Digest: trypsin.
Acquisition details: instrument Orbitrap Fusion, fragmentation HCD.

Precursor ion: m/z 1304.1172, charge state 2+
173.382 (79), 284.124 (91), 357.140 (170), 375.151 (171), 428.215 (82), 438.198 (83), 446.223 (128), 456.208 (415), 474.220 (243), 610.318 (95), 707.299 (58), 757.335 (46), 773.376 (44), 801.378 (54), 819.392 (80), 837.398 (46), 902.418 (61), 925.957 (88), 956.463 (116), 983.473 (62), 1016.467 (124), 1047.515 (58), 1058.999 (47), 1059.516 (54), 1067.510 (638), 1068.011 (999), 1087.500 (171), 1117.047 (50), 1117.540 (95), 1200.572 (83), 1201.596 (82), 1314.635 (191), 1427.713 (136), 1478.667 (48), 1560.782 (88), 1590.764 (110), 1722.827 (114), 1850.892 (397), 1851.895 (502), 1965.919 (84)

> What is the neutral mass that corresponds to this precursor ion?
2606.220 Da [(m/z − 1.00728) × 2].

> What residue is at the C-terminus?
Lysine, i.e. K.

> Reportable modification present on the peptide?
No modification to report.

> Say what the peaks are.
610.32: y5+, 773.38: y6+ +Y, 902.42: y7+ +E, 1016.47: y8+ +N, 1087.50: y9+ +A, 1200.57: y10+ +L, 1314.64: y11+ +N, 1427.71: y12+ +L, 1590.76: y13+ +Y, 1850.89: y15+ +PY, 925.96: y15++, 1965.92: y16+ +D, 983.47: y16++, 1067.51: y18++ +PA, 1117.05: y19++ +V, 375.15: b4+, 474.22: b5+ +V, 757.34: b8+ +PAD, 1059.00: y18-NH3++, 357.14: b4-H2O+, 456.21: b5-H2O+, 446.22: a5+, 284.12: int PAD, 428.22: int LANE, 707.30: int PADPYY, 1068.01: y18++ isotope, 1117.54: y19++ isotope, 1851.90: y15+ isotope

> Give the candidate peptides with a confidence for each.
1) GTDTVPADPYYLNLANEYSYNVK (prob. 99%)